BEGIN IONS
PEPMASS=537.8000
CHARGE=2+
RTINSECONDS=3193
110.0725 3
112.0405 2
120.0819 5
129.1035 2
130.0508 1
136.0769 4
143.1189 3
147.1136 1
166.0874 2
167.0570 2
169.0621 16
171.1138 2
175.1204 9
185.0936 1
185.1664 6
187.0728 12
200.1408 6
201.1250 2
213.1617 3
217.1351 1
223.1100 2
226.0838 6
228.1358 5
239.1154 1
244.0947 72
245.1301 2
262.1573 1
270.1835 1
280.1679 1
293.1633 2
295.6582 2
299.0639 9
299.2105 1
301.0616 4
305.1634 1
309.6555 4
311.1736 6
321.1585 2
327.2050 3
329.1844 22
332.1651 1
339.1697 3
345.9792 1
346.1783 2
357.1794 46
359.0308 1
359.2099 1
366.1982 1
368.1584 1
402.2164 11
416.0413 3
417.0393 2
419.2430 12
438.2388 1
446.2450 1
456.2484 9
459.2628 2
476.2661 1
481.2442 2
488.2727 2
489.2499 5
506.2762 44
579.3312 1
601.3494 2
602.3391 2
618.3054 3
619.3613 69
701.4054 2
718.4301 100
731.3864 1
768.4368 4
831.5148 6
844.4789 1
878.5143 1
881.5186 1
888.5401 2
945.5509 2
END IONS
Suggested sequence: [+42.0106]-SGGIVISPFR
Estimated confidence: 0.90
Close rivals: n/a
Modifications: acetylation on the N-terminus
Chemical formula: C49H79N13O14
Precursor error: -1.4 ppm
Protein: Coiled-coil domain-containing protein 6 (CCDC6, Q16204)
Position in protein: 46-55
Precursor neutral mass: 1073.585 Da
Peaks accounted for: 120.0819 [imm. F], 130.0508 [b_1], 143.1189 [int. GI-CO], 169.0621 [b_2-H2O], 171.1138 [int. GI], 175.1204 [y_1], 185.0936 [int. SP], 185.1664 [int. IV-CO], 187.0728 [b_2], 201.1250 [int. IS], 213.1617 [int. IV], 217.1351 [int. PF-CO], 226.0838 [b_3-H2O], 228.1358 [int. GGI], 244.0947 [b_3], 245.1301 [int. PF], 270.1835 [int. GIV], 305.1634 [y_2-NH3], 327.2050 [int. GGIV], 329.1844 [a_4], 332.1651 [int. SPF], 339.1697 [b_4-H2O], 357.1794 [b_4], 402.2164 [y_3-NH3], 419.2430 [y_3], 438.2388 [b_5-H2O], 456.2484 [b_5], 489.2499 [y_4-NH3], 506.2762 [y_4], 601.3494 [y_5-H2O], 602.3391 [y_5-NH3], 619.3613 [y_5], 701.4054 [y_6-NH3], 718.4301 [y_6], 831.5148 [y_7], 888.5401 [y_8], 945.5509 [y_9]

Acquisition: Sample organism: Homo sapiens. The sample was digested using trypsin. Fragmentation = HCD.